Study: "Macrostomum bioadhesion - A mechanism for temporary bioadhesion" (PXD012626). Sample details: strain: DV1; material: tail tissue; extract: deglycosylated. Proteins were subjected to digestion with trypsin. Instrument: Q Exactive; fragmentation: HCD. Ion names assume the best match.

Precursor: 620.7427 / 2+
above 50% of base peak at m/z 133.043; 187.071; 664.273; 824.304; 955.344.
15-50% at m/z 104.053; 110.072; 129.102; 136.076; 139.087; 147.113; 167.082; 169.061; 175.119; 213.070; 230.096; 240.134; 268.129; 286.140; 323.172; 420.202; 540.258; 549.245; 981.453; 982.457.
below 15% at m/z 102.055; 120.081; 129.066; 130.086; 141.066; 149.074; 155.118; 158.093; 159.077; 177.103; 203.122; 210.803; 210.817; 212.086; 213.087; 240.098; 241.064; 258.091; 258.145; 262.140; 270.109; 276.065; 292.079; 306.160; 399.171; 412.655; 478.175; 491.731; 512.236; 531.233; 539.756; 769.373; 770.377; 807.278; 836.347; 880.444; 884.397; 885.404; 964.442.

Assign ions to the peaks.
y1 (175.119), y2 (306.160), y3 (420.202), y4 (549.245), y5 (664.273), y6 (824.304), y6++ (412.655), y7 (955.344), y7++ (478.175), b2 (187.071), b3 (286.140), y1-NH3 (158.093), y4-H2O (531.233), y6-NH3 (807.278), b2-H2O (169.061), b3-H2O (268.129), b4-H2O (399.171), a1 (102.055), a2 (159.077), a3 (258.145), int C[+57.0215]D (276.065), int MC[+57.0215] (292.079), imm. M (104.053), imm. C(cam) (133.043)

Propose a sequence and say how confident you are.
EGVMC[+57.0215]DENMR
Confidence in the match: 0.99
Other contenders: n/a
Probable co-eluting peptide: C[+57.0215]PPDGSLSYDK (2+, m/z 619.77): y1 (147.113), b2 (258.091), y2 (262.140), y4 (512.236), y7 (769.373), y8 (884.397), y9 (981.453)